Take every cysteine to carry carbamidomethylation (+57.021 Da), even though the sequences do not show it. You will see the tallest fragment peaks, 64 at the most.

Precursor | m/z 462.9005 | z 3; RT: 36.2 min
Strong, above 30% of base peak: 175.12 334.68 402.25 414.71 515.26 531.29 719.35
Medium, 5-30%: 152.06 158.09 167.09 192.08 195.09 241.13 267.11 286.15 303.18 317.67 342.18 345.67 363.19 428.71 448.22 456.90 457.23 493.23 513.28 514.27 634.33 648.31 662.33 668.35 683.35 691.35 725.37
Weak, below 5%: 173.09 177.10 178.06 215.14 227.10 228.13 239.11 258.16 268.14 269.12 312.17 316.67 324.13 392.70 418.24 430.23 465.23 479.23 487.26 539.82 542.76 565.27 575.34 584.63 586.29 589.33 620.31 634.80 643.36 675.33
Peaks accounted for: y4 = 531.29, b7 = 719.35, y3 = 402.25, y5++ = 334.68, y1 = 175.12, b5 = 515.26, a7 = 691.35, b8++ = 428.71, b9++ = 493.23, a6 = 634.33, y6 = 725.37, y5 = 668.35, b6 = 662.33, y2 = 303.18, precursor-NH3+++ = 457.23, y6++ = 363.19, precursor-H2O+++ = 456.90, y2-NH3 = 286.15, b2-NH3 = 241.13, y4-H2O = 513.28, internal GH-CO = 167.09, internal GH = 195.09, internal HE = 267.11, y1-NH3 = 158.09, b10++ = 542.76, y10++ = 565.27, y8++ = 465.23, b2 = 258.16, internal GHE = 324.13, internal HE-CO = 239.11, internal VQ = 228.13, a5 = 487.26, b3-NH3 = 312.17, y11-NH3++ = 634.80
Plausible peptides:
#1 TRAEGFGHEVQR [0.99]
Mods: none | Elemental formula: C58H91N21O19 | Error: -0.2 ppm | Share of listed intensity explained: 78% | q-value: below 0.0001 | Protein: Glutamyl-tRNA(Gln) amidotransferase subunit A (gatA, Q5LP80) | Protein positions: 353-364 | Species: Ruegeria pomeroyi | Precursor neutral mass: 1385.680 Da

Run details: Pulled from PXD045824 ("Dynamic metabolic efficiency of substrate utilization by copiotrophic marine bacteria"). The study covers Alteromonas macleodii and Ruegeria pomeroyi DSS-3. Recorded for this sample: strain: DSS-3; material: cells; medium: glucose + acetate. Peptides were generated by digestion with trypsin. The data come from Orbitrap Fusion.